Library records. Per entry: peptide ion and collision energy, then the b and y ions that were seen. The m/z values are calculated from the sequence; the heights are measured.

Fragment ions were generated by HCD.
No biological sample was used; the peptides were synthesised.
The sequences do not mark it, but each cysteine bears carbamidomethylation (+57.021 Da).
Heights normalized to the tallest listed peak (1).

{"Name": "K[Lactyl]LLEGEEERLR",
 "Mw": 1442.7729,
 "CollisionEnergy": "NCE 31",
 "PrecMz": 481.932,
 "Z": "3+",
 "m_z": [175.119,222.656,287.177,288.203,314.207,351.698,416.220,427.292,436.224,444.304,444.730,500.745,509.252,565.794,573.347,613.356,622.336,635.338,702.389,871.441,888.453,1000.483],
 "i": [0.091,0.005,0.028,0.021,0.089,0.012,0.004,0.051,0.017,0.009,0.190,0.011,0.214,1.000,0.007,0.003,0.429,0.006,0.007,0.022,0.006,0.015],
 "ann": ["y(1)","y(3)²⁺","y(4)²⁺","y(2)","b(2)","y(5)²⁺","y(6)²⁺","b(3)","b(7)²⁺","y(3)","y(7)²⁺","b(8)²⁺","y(8)²⁺","y(9)²⁺","y(4)","b(5)","y(10)²⁺","b(10)²⁺","y(5)","b(7)","y(7)","b(8)"]}

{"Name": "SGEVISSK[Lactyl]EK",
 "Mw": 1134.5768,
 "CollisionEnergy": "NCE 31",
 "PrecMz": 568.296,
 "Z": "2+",
 "m_z": [145.061,147.113,274.103,276.155,373.172,382.213,476.271,486.256,563.304,573.288,650.336,763.420,860.436,862.488,989.479,991.531,1048.552],
 "i": [0.394,0.491,1.000,0.103,0.414,0.098,0.072,0.083,0.204,0.001,0.914,0.868,0.008,0.256,0.020,0.030,0.014],
 "ann": ["b(2)","y(1)","b(3)","y(2)","b(4)","y(6)²⁺","y(3)","b(5)","y(4)","b(6)","y(5)","y(6)","b(8)","y(7)","b(9)","y(8)","y(9)"]}

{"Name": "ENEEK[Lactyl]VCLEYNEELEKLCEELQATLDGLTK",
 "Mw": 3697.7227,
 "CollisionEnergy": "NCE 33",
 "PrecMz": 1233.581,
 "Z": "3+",
 "m_z": [147.113,244.093,248.160,361.245,373.135,533.293,747.425,1449.691],
 "i": [0.304,1.000,0.530,0.254,0.135,0.138,0.136,0.273],
 "ann": ["y(1)","b(2)","y(2)","y(3)","b(3)","y(5)","y(7)","y(24)²⁺"]}

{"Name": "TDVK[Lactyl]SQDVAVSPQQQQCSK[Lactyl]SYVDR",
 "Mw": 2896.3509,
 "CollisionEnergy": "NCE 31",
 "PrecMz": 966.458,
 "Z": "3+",
 "m_z": [175.119,217.082,290.146,316.150,389.214,516.266,552.278,639.310,731.357,735.836,799.865,839.426,926.458,945.452,986.457,1016.490,1026.494,1214.547],
 "i": [1.000,0.058,0.148,0.085,0.116,0.207,0.075,0.302,0.158,0.021,0.507,0.072,0.288,0.141,0.200,0.167,0.161,0.723],
 "ann": ["y(1)","b(2)","y(2)","b(3)","y(3)","b(4)","y(4)","y(5)","b(6)","y(11)²⁺","y(12)²⁺","y(6)","y(7)","b(8)","b(17)²⁺","b(9)","y(17)²⁺","y(9)"]}

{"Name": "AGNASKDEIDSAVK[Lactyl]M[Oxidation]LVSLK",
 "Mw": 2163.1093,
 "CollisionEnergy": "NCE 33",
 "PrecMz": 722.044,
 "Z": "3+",
 "m_z": [129.066,147.113,243.109,260.197,314.146,347.229,401.178,446.297,453.770,501.230,503.304,544.746,559.381,580.265,644.300,706.417,773.342,886.427,906.533,909.451,1001.453,1005.601,1076.638,1088.485,1159.523,1163.670,1258.591],
 "i": [0.119,0.612,0.268,0.258,0.128,1.000,0.078,0.234,0.278,0.110,0.109,0.125,0.244,0.053,0.083,0.407,0.516,0.175,0.681,0.076,0.203,0.407,0.082,0.102,0.320,0.100,0.257],
 "ann": ["b(2)","y(1)","b(3)","y(2)","b(4)","y(3)","b(5)","y(4)","y(7)²⁺","b(10)²⁺","y(8)²⁺","b(11)²⁺","y(5)","b(12)²⁺","b(7)","y(6)","b(8)","b(9)","y(7)","b(17)²⁺","b(10)","y(8)","y(9)","b(11)","b(12)","y(10)","b(13)"]}

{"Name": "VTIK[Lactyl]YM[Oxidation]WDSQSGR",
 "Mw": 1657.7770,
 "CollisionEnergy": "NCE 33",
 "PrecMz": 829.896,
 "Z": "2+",
 "m_z": [175.119,201.123,232.140,314.207,319.172,447.231,514.324,534.263,649.290,673.296,835.369,982.405,1145.468,1345.584,1458.668],
 "i": [0.587,1.000,0.087,0.269,0.160,0.095,0.167,0.639,0.292,0.088,0.664,0.474,0.664,0.413,0.141],
 "ann": ["y(1)","b(2)","y(2)","b(3)","y(3)","y(4)","b(4)","y(5)","y(6)","y(10)²⁺","y(7)","y(8)","y(9)","y(10)","y(11)"]}

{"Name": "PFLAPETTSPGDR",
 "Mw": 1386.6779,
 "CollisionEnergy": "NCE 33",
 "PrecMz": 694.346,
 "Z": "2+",
 "m_z": [175.119,245.128,358.213,429.250,444.220,480.225,515.744,531.252,632.300,733.348,862.390,959.443,1030.480,1143.564,1290.632],
 "i": [0.148,0.582,0.404,0.117,0.061,0.060,0.014,0.033,0.040,0.104,0.047,1.000,0.281,0.219,0.047],
 "ann": ["y(1)","b(2)","b(3)","b(4)","y(4)","y(9)²⁺","y(10)²⁺","y(5)","y(6)","y(7)","y(8)","y(9)","y(10)","y(11)","y(12)"]}

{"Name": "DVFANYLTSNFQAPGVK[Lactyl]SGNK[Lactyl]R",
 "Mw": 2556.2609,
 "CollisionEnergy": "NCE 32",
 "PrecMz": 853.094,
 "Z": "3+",
 "m_z": [175.119,215.103,362.171,433.208,489.278,543.799,546.299,579.317,633.331,710.314,833.448,932.516,989.537,1086.590,1157.627,1272.589,1432.754],
 "i": [0.521,0.410,0.196,0.096,0.077,1.000,0.221,0.071,0.431,0.126,0.393,0.088,0.036,0.984,0.143,0.022,0.100],
 "ann": ["y(1)","b(2)","b(3)","b(4)","y(3)","y(9)²⁺","y(4)","y(10)²⁺","y(5)","b(6)","y(6)","y(7)","y(8)","y(9)","y(10)","b(11)","y(12)"]}